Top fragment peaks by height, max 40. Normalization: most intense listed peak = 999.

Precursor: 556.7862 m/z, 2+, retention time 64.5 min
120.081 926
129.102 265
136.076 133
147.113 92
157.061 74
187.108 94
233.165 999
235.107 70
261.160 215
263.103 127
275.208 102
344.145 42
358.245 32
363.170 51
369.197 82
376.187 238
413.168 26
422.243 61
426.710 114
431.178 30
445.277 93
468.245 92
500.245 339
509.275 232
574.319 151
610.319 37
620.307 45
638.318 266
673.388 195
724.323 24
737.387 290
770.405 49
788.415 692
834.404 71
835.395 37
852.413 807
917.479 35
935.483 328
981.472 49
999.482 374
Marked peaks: 147.113: y1 | 275.208: y2 | 422.243: y3 | 509.275: y4 | 638.318: y5 | 737.387: y6 | 369.197: y6^2 | 852.413: y7 | 426.710: y7^2 | 999.482: y8 | 500.245: y8^2 | 261.160: b2 | 376.187: b3 | 129.102: y1-18 | 358.245: y3-64 | 445.277: y4-64 | 574.319: y5-64 | 620.307: y5-18 | 673.388: y6-64 | 788.415: y7-64 | 834.404: y7-18 | 935.483: y8-64 | 981.472: y8-18 | 468.245: y8-64^2 | 233.165: a2 | 235.107: int. FD-28 | 263.103: int. FD | 344.145: int. DVE | 363.170: int. SM(ox)K | 431.178: int. DVES | 120.081: Imm-F
Peptide matches:
  IFDVESM(ox)KK: 0.99
PTMs: oxidation on M7
Formula: C49H81N11O16S
Precursor mass error: -0.4 ppm
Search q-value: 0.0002
Source protein: Poly [ADP-ribose] polymerase 1 (PARP1, P09874)
Location: 676-684
Precursor neutral mass: 1111.558 Da

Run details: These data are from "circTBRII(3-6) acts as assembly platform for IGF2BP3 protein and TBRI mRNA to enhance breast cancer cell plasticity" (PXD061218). Sampled organism(s): Homo sapiens. Sample details: strain: MDA-MB-231; material: cell lysate; extract: RNA pull-down with biotinylated antisense probe, on-bead tryptic digest. Digest: trypsin. The peptide ions were fragmented by HCD; the mass spectrometer was Orbitrap Exploris 480.